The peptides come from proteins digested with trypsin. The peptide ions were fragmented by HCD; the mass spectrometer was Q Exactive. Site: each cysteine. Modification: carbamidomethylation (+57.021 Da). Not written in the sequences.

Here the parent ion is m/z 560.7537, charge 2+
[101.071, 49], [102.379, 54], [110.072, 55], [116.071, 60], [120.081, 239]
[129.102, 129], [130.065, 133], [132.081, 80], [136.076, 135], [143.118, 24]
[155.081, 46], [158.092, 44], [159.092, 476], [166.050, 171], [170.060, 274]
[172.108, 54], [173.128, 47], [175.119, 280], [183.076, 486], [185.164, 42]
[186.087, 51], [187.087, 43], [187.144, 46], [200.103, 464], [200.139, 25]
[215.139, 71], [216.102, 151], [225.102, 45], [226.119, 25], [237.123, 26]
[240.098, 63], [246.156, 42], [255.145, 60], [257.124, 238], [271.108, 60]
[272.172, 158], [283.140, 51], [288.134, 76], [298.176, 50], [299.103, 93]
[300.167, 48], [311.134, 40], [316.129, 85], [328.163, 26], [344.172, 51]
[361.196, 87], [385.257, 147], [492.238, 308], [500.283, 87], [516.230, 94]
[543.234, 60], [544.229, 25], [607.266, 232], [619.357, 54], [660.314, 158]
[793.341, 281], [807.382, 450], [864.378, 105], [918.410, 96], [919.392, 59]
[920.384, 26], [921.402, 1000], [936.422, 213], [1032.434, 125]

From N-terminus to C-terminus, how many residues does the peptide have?
A total of 9 residues.

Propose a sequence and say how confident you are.
* AQGAWDMWR (0.99)

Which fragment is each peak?
* 175.119 = y1
* 361.196 = y2
* 492.238 = y3
* 607.266 = y4
* 793.341 = y5
* 864.378 = y6
* 921.402 = y7
* 200.103 = b2
* 257.124 = b3
* 328.163 = b4
* 158.092 = y1-NH3
* 344.172 = y2-NH3
* 1032.434 = y8-NH3
* 516.230 = y8-H2O²⁺
* 183.076 = b2-NH3
* 240.098 = b3-NH3
* 311.134 = b4-NH3
* 172.108 = a2
* 300.167 = a4
* 186.087 = internal QG
* 101.071 = imm Q
* 159.092 = imm W

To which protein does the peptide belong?
Serum amyloid A protein (SAA1, P19707), residues 28 to 36 (other genes whose proteins hold it: 1).

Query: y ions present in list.
y1, y2, y3, y4, y5, y6 and y7.

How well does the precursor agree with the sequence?
Calc. m/z 560.7533, error +0.8 ppm.